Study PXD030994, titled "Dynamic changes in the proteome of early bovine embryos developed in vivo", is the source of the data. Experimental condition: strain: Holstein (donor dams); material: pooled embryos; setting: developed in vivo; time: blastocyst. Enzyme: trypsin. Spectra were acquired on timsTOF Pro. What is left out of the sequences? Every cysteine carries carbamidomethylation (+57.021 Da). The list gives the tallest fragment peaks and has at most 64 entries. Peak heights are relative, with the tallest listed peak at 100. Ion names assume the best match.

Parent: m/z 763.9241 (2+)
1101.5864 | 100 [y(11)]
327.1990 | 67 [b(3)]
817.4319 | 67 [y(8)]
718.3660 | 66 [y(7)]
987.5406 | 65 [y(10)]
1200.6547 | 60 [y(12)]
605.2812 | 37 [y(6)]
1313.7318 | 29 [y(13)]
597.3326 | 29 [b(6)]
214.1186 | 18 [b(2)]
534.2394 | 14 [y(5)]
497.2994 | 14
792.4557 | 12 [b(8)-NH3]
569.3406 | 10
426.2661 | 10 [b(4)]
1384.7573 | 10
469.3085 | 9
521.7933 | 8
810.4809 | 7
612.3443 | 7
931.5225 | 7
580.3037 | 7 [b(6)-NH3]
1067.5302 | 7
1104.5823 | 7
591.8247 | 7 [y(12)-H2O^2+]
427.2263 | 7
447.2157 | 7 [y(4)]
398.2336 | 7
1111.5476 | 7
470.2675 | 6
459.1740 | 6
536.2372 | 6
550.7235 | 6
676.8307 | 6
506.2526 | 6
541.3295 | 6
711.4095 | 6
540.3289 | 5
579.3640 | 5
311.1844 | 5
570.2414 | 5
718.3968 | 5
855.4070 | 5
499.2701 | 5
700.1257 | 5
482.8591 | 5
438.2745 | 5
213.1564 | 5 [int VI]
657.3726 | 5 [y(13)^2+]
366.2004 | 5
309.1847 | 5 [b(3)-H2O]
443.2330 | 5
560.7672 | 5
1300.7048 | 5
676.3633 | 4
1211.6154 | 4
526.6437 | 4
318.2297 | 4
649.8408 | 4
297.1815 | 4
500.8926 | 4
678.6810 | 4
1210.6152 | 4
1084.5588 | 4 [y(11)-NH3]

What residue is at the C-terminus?
K (lysine).

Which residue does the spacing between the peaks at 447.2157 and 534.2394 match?
The gap amounts to 87.0237; the matching residue is serine (S) at residue mass 87.0320.

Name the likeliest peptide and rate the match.
NVIVNGLVLASDGQK (prob. 99%)

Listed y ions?
y4, y5, y6, y7, y8, y10, y11, y12 and y13.

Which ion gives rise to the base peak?
What appears at m/z 1101.5864 is y(11), namely the last 11 residues (NGLVLASDGQK), charge 1+.

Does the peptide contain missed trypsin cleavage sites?
It has none.